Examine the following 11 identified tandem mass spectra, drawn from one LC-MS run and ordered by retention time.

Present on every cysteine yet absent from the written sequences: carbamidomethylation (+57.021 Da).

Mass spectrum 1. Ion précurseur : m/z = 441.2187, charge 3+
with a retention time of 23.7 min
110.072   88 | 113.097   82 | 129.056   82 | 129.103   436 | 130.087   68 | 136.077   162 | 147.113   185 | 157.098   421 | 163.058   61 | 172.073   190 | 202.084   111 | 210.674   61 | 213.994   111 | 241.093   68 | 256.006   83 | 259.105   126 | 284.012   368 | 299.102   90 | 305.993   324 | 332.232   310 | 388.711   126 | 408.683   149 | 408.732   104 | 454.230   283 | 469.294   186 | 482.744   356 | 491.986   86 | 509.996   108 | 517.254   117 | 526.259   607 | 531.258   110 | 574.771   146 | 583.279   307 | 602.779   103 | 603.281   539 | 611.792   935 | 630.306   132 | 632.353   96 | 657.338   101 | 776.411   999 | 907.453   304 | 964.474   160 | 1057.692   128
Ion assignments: 147.113 is y1 +K, 332.232 is y3 +GK, 469.294 is y4 +H, 632.353 is y5 +Y, 776.411 is y7 +GS, 388.711 is y7 2+, 907.453 is y8 +M, 454.230 is y8 2+, 964.474 is y9 +G, 482.744 is y9 2+, 526.259 is y10 2+ +S, 583.279 is y11 2+ +N, 611.792 is y12 2+ +G, 157.098 is b2 +VG, 130.087 is y1-NH3, 517.254 is y10-H2O 2+, 574.771 is y11-NH3 2+, 602.779 is y12-H2O 2+, 603.281 is y12-NH3 2+, 129.103 is a2, 172.073 is int GN, 202.084 is int NS, 241.093 is int GNS-H2O, 259.105 is int GNS, 110.072 is imm(H), 136.077 is imm(Y)
Peptide call: VGNSGMGSYHGKK, probability 0.99
Modifications: none
Molecular formula: C55H88N18O18S
Source protein: Aldehyde dehydrogenase, dimeric NADP-preferring (ALDH3A1, P30838)

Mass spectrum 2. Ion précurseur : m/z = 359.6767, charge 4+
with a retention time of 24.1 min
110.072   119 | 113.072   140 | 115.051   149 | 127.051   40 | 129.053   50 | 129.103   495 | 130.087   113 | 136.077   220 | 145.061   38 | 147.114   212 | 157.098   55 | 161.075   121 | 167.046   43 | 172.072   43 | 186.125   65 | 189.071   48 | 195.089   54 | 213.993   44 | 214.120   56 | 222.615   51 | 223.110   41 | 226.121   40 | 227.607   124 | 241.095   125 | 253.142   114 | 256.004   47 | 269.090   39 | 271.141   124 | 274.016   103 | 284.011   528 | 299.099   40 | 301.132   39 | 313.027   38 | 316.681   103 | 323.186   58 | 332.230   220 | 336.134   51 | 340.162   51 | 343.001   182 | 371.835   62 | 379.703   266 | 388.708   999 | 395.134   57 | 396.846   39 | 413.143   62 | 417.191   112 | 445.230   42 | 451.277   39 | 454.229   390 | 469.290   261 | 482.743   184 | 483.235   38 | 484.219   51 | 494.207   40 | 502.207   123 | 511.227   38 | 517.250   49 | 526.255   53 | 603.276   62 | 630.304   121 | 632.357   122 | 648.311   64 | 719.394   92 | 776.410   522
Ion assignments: 147.114 is y1 +K, 332.230 is y3 +GK, 469.290 is y4 +H, 632.357 is y5 +Y, 316.681 is y5 2+, 719.394 is y6 +S, 776.410 is y7 +G, 388.708 is y7 2+, 454.229 is y8 2+ +M, 482.743 is y9 2+ +G, 526.255 is y10 2+ +S, 115.051 is b2 +GG, 214.120 is b3 +V, 271.141 is b4 +G, 129.103 is y1-H2O, 130.087 is y1-NH3, 451.277 is y4-H2O, 379.703 is y7-H2O 2+, 517.250 is y10-H2O 2+, 603.276 is y12-NH3 2+, 511.227 is b7-H2O, 186.125 is a3, 127.051 is int SG-H2O, 145.061 is int SG, 157.098 is int GV, 161.075 is int GM-CO, 172.072 is int GN, 189.071 is int GM, 195.089 is int HG, 301.132 is int YH, 323.186 is int HGK, 110.072 is imm(H), 136.077 is imm(Y)
Peptide call: GGVGNSGMGSYHGKK, probability 0.99
Modifications: none
Molecular formula: C59H94N20O20S
Source protein: Aldehyde dehydrogenase, dimeric NADP-preferring (ALDH3A1, P30838)

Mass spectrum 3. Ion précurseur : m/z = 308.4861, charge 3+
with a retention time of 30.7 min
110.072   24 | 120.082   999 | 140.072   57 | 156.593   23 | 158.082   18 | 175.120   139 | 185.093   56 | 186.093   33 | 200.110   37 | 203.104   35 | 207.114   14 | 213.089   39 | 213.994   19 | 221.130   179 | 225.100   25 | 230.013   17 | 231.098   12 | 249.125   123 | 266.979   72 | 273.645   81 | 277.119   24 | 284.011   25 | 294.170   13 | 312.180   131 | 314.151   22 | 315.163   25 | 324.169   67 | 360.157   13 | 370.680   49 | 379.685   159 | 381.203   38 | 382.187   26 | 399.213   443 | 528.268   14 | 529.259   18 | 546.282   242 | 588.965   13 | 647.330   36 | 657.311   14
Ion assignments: 175.120 is y1 +R, 312.180 is y2 +H, 156.593 is y2 2+, 399.213 is y3 +S, 200.110 is y3 2+, 546.282 is y4 +F, 273.645 is y4 2+, 647.330 is y5 +T, 324.169 is y5 2+, 277.119 is b2 +FE, 294.170 is y2-H2O, 381.203 is y3-H2O, 382.187 is y3-NH3, 528.268 is y4-H2O, 529.259 is y4-NH3, 315.163 is y5-H2O 2+, 379.685 is y6-H2O 2+, 360.157 is b3-H2O, 249.125 is a2, 203.104 is int ET-CO, 213.089 is int ET-H2O, 225.100 is int SH, 231.098 is int ET, 110.072 is imm(H), 120.082 is imm(F)
Peptide call: FETFSHR, probability 0.99
Modifications: none
Molecular formula: C42H58N12O12
Source protein: Aldehyde dehydrogenase, dimeric NADP-preferring (ALDH3A1, P30838)

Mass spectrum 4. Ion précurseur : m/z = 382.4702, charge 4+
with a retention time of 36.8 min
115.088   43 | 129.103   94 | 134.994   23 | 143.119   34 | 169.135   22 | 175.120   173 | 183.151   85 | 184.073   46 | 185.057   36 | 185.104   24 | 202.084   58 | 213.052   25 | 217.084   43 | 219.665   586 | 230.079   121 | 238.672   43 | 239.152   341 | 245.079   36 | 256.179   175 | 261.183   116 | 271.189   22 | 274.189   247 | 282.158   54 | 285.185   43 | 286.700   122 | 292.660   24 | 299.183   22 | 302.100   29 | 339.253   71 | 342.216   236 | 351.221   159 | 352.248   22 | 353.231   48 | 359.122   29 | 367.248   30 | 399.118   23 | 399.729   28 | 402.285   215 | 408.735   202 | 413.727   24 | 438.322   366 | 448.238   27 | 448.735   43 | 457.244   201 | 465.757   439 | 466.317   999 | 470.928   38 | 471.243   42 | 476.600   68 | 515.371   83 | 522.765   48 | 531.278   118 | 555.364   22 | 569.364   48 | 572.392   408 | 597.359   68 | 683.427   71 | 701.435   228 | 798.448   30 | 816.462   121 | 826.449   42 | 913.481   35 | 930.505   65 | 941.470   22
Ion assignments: 175.120 is y1 +R, 274.189 is y2 +V, 402.285 is y3 +K, 515.371 is y4 +L, 572.392 is y5 +G, 286.700 is y5 2+, 701.435 is y6 +E, 351.221 is y6 2+, 816.462 is y7 +D, 408.735 is y7 2+, 930.505 is y8 +N, 465.757 is y8 2+, 531.278 is y9 2+ +M, 476.600 is y12 3+ +RPL, 256.179 is b2 +VR, 353.231 is b3 +P, 466.317 is b4 +L, 597.359 is b5 +M, 299.183 is b5 2+, 555.364 is y5-NH3, 683.427 is y6-H2O, 342.216 is y6-H2O 2+, 798.448 is y7-H2O, 399.729 is y7-H2O 2+, 913.481 is y8-NH3, 457.244 is y8-NH3 2+, 522.765 is y9-NH3 2+, 239.152 is b2-NH3, 438.322 is a4, 569.364 is a5, 202.084 is int ND-CO, 217.084 is int DE-CO, 230.079 is int ND, 245.079 is int DE, 302.100 is int DEG, 359.122 is int NDE, 367.248 is int RPL
Peptide call: VRPLMNDEGLKVR, probability 0.99
Modifications: none
Molecular formula: C65H115N21O19S
Source protein: Aldehyde dehydrogenase, dimeric NADP-preferring (ALDH3A1, P30838)

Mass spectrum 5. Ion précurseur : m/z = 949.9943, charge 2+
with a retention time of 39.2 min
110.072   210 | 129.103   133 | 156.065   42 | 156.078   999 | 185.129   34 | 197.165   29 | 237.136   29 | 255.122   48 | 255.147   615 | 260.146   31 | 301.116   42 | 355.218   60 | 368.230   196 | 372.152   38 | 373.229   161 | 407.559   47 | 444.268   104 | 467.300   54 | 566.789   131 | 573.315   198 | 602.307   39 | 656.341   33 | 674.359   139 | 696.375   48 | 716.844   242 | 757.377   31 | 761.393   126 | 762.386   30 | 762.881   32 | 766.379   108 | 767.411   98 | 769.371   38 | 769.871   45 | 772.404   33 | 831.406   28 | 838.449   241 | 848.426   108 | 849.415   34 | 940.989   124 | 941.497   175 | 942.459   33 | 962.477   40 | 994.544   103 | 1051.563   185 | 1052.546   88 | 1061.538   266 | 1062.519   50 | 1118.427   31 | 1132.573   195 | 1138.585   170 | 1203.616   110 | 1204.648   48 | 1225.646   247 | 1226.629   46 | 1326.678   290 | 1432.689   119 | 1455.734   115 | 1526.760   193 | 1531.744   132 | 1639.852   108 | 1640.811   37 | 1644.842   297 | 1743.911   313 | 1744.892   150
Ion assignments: 156.078 is y1 +H, 255.147 is y2 +V, 368.230 is y3 +I, 467.300 is y4 +V, 696.375 is y6 +ND, 767.411 is y7 +A, 838.449 is y8 +A, 994.544 is y10 +GV, 1051.563 is y11 +G, 1138.585 is y12 +S, 1326.678 is y14 +TS, 1455.734 is y15 +E, 1526.760 is y16 +A, 1639.852 is y17 +I, 260.146 is b2 +KM, 373.229 is b3 +I, 444.268 is b4 +A, 573.315 is b5 +E, 674.359 is b6 +T, 761.393 is b7 +S, 848.426 is b8 +S, 962.477 is b10 +GG, 1061.538 is b11 +V, 1132.573 is b12 +A, 566.789 is b12 2+, 1203.616 is b13 +A, 602.307 is b13 2+, 1432.689 is b15 +ND, 716.844 is b15 2+, 1531.744 is b16 +V, 766.379 is b16 2+, 1644.842 is b17 +I, 1743.911 is b18 +V, 237.136 is y2-H2O, 355.218 is b3-H2O, 831.406 is b8-NH3, 757.377 is b16-H2O 2+, 940.989 is prec-H2O 2+, 185.129 is int IA, 301.116 is int AND, 372.152 is int AAND, 110.072 is imm(H), 941.497 is prec-H2O 2+ isotope
Peptide call: KMIAETSSGGVAANDVIVH, probability 0.99
Modifications: none
Molecular formula: C80H135N23O28S
Source protein: Aldehyde dehydrogenase, dimeric NADP-preferring (ALDH3A1, P30838)

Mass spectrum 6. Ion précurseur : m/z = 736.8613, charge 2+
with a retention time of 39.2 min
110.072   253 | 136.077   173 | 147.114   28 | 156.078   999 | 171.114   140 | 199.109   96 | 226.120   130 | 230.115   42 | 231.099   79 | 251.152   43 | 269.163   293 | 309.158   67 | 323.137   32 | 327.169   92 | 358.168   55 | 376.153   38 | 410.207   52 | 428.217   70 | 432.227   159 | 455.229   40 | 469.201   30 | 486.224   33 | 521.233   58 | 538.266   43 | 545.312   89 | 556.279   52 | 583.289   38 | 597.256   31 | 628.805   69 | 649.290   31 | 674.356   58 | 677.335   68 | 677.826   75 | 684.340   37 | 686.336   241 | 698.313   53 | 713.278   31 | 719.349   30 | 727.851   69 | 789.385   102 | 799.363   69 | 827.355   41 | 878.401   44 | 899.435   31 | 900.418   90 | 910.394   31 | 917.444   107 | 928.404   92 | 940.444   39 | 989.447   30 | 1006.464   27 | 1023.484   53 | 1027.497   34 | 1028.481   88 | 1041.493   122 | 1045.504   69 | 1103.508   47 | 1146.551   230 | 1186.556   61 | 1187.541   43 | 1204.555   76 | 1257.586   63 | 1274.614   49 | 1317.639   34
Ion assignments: 156.078 is y1 +H, 269.163 is y2 +I, 432.227 is y3 +Y, 545.312 is y4 +L, 674.356 is y5 +E, 789.385 is y6 +D, 917.444 is y7 +Q, 1045.504 is y8 +Q, 1146.551 is y9 +T, 1274.614 is y10 +Q, 686.336 is y11 2+ +P, 199.109 is b2 +TP, 327.169 is b3 +Q, 428.217 is b4 +T, 556.279 is b5 +Q, 684.340 is b6 +Q, 799.363 is b7 +D, 928.404 is b8 +E, 1041.493 is b9 +L, 1204.555 is b10 +Y, 1317.639 is b11 +I, 251.152 is y2-H2O, 899.435 is y7-H2O, 900.418 is y7-NH3, 1027.497 is y8-H2O, 1028.481 is y8-NH3, 1257.586 is y10-NH3, 628.805 is y10-H2O 2+, 677.335 is y11-H2O 2+, 677.826 is y11-NH3 2+, 309.158 is b3-H2O, 410.207 is b4-H2O, 538.266 is b5-H2O, 910.394 is b8-H2O, 1023.484 is b9-H2O, 1186.556 is b10-H2O, 1187.541 is b10-NH3, 171.114 is a2, 727.851 is prec-H2O 2+, 226.120 is int PQ, 230.115 is int QT, 455.229 is int PQTQ, 486.224 is int QDEL, 583.289 is int PQTQQ, 698.313 is int PQTQQD, 110.072 is imm(H), 136.077 is imm(Y)
Peptide call: TPQTQQDELYIH, probability 0.99
Modifications: none
Molecular formula: C64H97N17O23
Source protein: Aldehyde dehydrogenase, dimeric NADP-preferring (ALDH3A1, P30838)

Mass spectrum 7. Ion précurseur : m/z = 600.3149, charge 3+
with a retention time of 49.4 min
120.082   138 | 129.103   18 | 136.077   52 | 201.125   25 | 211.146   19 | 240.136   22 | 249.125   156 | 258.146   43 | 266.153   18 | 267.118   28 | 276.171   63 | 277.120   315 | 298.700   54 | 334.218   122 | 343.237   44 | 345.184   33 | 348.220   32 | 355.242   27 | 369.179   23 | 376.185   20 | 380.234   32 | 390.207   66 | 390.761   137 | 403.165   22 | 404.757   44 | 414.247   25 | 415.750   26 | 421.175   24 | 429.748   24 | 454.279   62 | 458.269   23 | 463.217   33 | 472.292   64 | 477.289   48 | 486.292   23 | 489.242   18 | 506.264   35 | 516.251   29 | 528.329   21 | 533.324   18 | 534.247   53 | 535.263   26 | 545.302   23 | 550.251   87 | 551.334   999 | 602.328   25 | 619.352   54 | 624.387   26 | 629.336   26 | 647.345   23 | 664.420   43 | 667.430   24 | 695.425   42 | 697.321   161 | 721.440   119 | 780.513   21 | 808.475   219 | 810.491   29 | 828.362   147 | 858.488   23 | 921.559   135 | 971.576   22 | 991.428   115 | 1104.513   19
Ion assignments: 376.185 is y3 +NDK, 463.217 is y4 +S, 550.251 is y5 +S, 697.321 is y6 +F, 828.362 is y7 +M, 991.428 is y8 +Y, 1104.513 is y9 +L, 414.247 is b3 +REK, 624.387 is b5 +PL, 695.425 is b6 +A, 348.220 is b6 2+, 404.757 is b7 2+ +L, 971.576 is b8 +Y, 486.292 is b8 2+, 129.103 is y1-H2O, 267.118 is y5-NH3 2+, 477.289 is b8-H2O 2+, 667.430 is a6, 120.082 is imm(F), 136.077 is imm(Y)
Peptide call: REKPLALYMFSSNDK, probability 0.99
Modifications: none
Molecular formula: C80H127N21O24S
Source protein: Aldehyde dehydrogenase, dimeric NADP-preferring (ALDH3A1, P30838)

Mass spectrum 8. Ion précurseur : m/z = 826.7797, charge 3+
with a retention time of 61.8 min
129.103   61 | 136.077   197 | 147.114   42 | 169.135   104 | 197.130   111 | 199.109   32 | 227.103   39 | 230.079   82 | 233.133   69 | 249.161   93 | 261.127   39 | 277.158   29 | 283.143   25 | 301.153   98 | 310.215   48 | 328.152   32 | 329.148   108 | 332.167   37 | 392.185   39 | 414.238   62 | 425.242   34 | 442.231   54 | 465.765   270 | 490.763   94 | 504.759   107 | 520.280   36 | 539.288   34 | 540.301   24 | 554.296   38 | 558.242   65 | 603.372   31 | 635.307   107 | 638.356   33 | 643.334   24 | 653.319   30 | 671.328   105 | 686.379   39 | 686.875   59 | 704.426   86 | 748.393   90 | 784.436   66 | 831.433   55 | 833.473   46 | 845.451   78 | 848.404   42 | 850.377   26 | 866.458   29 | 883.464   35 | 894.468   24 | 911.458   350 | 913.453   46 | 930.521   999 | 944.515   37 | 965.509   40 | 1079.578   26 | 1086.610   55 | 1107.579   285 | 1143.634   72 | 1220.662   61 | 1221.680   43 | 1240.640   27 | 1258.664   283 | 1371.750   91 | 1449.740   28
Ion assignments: 147.114 is y1 +K, 603.372 is y5, 704.426 is y6 +T, 833.473 is y7 +E, 930.521 is y8 +P, 465.765 is y8 2+, 1086.610 is y10 +GV, 1143.634 is y11 +G, 1258.664 is y12 +N(deam), 1371.750 is y13 +I, 686.379 is y13 2+, 784.436 is y15 2+ +PV, 277.158 is b2 +YL, 392.185 is b3 +D, 520.280 is b4 +K, 635.307 is b5 +D, 748.393 is b6 +L, 911.458 is b7 +Y, 504.759 is b8 2+ +P, 1107.579 is b9 +V, 554.296 is b9 2+, 1220.662 is b10 +I, 1449.740 is b13 +N(deam)GG, 129.103 is y1-H2O, 1240.640 is y12-H2O, 249.161 is a2, 883.464 is a7, 1079.578 is a9, 169.135 is int PV-CO, 197.130 is int PV, 199.109 is int PE-CO, 227.103 is int PE, 230.079 is int N(deam)GG, 261.127 is int YP, 310.215 is int PVI, 328.152 is int PET, 329.148 is int N(deam)GGV, 425.242 is int PVIN(deam), 539.288 is int PVIN(deam)GG, 558.242 is int PETTE, 671.328 is int PETTEL, 136.077 is imm(Y), 686.875 is y13 2+ isotope
Peptide call: YLDKDLYPVIN(deam)GGVPETTELLK, probability 0.99
Modifications: deamidation on N11
Molecular formula: C114H180N24O37
Source protein: Aldehyde dehydrogenase, dimeric NADP-preferring (ALDH3A1, P30838)

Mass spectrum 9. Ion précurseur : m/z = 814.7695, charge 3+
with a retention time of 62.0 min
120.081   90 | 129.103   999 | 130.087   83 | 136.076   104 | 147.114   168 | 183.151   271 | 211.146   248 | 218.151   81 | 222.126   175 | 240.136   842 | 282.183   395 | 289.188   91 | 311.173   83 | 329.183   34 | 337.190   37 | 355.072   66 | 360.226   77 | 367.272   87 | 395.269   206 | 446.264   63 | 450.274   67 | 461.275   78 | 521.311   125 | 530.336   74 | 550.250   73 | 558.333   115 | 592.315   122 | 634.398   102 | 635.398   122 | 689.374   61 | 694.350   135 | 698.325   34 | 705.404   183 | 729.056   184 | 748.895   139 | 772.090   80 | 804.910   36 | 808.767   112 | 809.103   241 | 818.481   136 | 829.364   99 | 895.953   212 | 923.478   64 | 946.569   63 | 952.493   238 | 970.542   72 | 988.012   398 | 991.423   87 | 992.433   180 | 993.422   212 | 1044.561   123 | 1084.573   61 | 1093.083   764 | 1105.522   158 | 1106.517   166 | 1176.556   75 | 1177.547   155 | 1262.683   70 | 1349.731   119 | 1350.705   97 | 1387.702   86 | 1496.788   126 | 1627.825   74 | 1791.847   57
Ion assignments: 360.226 is y6 2+, 1262.683 is y11, 1349.731 is y12 +S, 1496.788 is y13 +F, 748.895 is y13 2+, 1627.825 is y14 +M, 895.953 is y15 2+ +Y, 952.493 is y16 2+ +L, 988.012 is y17 2+ +A, 1044.561 is y18 2+ +L, 1093.083 is y19 2+ +P, 729.056 is y19 3+, 1084.573 is y19-NH3 2+, 240.136 is b2-H2O, 337.190 is b3-H2O, 450.274 is b4-H2O, 521.311 is b5-H2O, 634.398 is b6-H2O, 808.767 is prec-H2O 3+, 809.103 is prec-NH3 3+, 120.081 is imm(F), 136.076 is imm(Y)
Peptide call: EKPLALYMFSSNDKVIKKM(ox)IA, probability 0.90
Modifications: oxidation on M19
Molecular formula: C111H184N26O31S2
Source protein: Aldehyde dehydrogenase, dimeric NADP-preferring (ALDH3A1, P30838)

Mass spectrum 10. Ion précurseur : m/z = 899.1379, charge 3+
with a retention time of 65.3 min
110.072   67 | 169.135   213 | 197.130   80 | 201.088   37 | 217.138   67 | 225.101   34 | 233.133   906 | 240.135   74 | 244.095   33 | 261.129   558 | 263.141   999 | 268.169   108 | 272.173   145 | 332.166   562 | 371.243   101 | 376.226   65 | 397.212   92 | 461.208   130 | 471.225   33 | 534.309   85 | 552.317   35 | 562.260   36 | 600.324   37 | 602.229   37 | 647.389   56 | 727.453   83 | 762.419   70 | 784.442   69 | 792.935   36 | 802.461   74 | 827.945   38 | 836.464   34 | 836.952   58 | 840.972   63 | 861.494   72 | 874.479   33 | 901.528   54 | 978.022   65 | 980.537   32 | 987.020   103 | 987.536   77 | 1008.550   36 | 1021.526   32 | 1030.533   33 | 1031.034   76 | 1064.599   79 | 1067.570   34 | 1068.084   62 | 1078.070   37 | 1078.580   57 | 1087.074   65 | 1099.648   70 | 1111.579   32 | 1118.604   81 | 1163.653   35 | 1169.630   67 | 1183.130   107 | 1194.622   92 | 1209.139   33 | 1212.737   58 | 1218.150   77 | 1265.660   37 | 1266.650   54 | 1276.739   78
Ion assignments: 263.141 is y2 +PF, 376.226 is y3 +L, 600.324 is y5 +HS, 1064.599 is y9, 1163.653 is y10 +V, 1276.739 is y11 +I, 980.537 is y19 2+, 1067.570 is y21 2+ +SS, 1218.150 is y24 2+ +AET, 261.129 is b2 +M(ox)I, 332.166 is b3 +A, 461.208 is b4 +E, 562.260 is b5 +T, 1265.660 is b25 2+, 1209.139 is y24-H2O 2+, 197.130 is b2-CH4SO, 268.169 is b3-CH4SO, 397.212 is b4-CH4SO, 233.133 is a2, 201.088 is int AE, 225.101 is int HS, 110.072 is imm(H)
Peptide call: M(ox)IAETSSGGVAANDVIVHITLHSLPF, probability 0.90
Modifications: oxidation on M1
Molecular formula: C119H191N31O38S
Source protein: Aldehyde dehydrogenase, dimeric NADP-preferring (ALDH3A1, P30838)

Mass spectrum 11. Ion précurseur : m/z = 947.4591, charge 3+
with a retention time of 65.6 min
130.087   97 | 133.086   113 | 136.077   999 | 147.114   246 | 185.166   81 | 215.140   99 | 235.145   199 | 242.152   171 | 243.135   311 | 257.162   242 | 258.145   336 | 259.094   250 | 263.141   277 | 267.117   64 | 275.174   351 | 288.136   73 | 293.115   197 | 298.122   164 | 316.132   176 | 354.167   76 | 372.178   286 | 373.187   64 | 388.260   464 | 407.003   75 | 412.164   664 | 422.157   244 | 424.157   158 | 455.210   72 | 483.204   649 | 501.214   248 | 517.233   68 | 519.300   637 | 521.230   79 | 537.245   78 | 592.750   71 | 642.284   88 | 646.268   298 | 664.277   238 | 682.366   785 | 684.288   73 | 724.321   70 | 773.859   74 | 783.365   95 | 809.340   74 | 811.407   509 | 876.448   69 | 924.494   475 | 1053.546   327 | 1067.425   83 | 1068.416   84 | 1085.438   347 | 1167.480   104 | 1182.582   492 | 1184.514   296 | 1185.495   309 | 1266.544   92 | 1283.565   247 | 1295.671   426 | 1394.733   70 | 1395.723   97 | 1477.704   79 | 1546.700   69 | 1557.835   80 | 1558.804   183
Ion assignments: 147.114 is y1 +K, 275.174 is y2 +Q, 388.260 is y3 +I, 519.300 is y4 +M, 682.366 is y5 +Y, 811.407 is y6 +E, 924.494 is y7 +I, 1053.546 is y8 +E, 1182.582 is y9 +E, 1295.671 is y10 +L, 1394.733 is y11 +V, 316.132 is b2 +EW, 501.214 is b4 +NA, 664.277 is b5 +Y, 1085.438 is b8 +YEE, 1283.565 is b10 +VV, 130.087 is y1-NH3, 257.162 is y2-H2O, 258.145 is y2-NH3, 298.122 is b2-H2O, 412.164 is b3-H2O, 483.204 is b4-H2O, 646.268 is b5-H2O, 809.340 is b6-H2O, 1067.425 is b8-H2O, 1068.416 is b8-NH3, 1167.480 is b9-NH3, 1266.544 is b10-NH3, 288.136 is a2, 215.140 is int LE-CO, 235.145 is int VY-CO, 242.152 is int IQ, 243.135 is int LE, 259.094 is int EE, 263.141 is int VY, 293.115 is int YE, 354.167 is int LEE-H2O, 372.178 is int LEE, 422.157 is int YEE, 424.157 is int EYM, 521.230 is int YEEV, 537.245 is int IEYM, 136.077 is imm(Y)
Peptide call: EWNAYYEEVVYVLEEIEYMIQK, probability 0.99
Modifications: none
Molecular formula: C133H190N26O41S
Source protein: Aldehyde dehydrogenase, dimeric NADP-preferring (ALDH3A1, P30838)

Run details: Species: Homo sapiens. Fragmentation was carried out by HCD.